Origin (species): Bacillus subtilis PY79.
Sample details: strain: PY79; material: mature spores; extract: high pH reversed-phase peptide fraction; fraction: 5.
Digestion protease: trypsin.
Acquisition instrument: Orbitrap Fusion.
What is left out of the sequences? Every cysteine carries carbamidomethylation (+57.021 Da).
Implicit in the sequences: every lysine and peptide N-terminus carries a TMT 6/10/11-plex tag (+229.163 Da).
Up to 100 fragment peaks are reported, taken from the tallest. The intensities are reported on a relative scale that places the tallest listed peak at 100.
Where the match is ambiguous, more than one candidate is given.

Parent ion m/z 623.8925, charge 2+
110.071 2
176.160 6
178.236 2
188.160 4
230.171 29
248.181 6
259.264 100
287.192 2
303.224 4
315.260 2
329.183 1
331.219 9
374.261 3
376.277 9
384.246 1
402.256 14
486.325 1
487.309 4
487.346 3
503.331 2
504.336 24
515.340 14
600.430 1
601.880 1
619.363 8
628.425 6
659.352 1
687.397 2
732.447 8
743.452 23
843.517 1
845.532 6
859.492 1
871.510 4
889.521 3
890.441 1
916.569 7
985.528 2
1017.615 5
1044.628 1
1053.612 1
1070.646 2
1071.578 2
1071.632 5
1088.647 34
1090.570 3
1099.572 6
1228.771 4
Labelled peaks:
230.17 → whole tag
504.34 → y2
743.45 → b5
402.26 → b2
515.34 → b3
331.22 → b1
376.28 → y1
732.45 → y4
619.36 → y3
916.57 → y6
628.43 → b4
845.53 → y5
487.31 → y2-NH3
303.22 → a1
871.51 → b6
487.35 → a3
374.26 → a2
486.33 → y2-H2O
384.25 → b2-H2O
843.52 → a6
600.43 → a4
Top candidate: TALLDQK
Probability correct: 99%
PTMs: only the fixed ones
Theoretical neutral mass: 1245.7698 Da
Precursor error: +0.5 ppm
Share of listed intensity explained: 47%
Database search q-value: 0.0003
From protein: Formamidopyrimidine-DNA glycosylase (mutM, O34403)
Species: Bacillus subtilis
Precursor neutral mass: 1245.770 Da
Order not fixed by the main ion series: none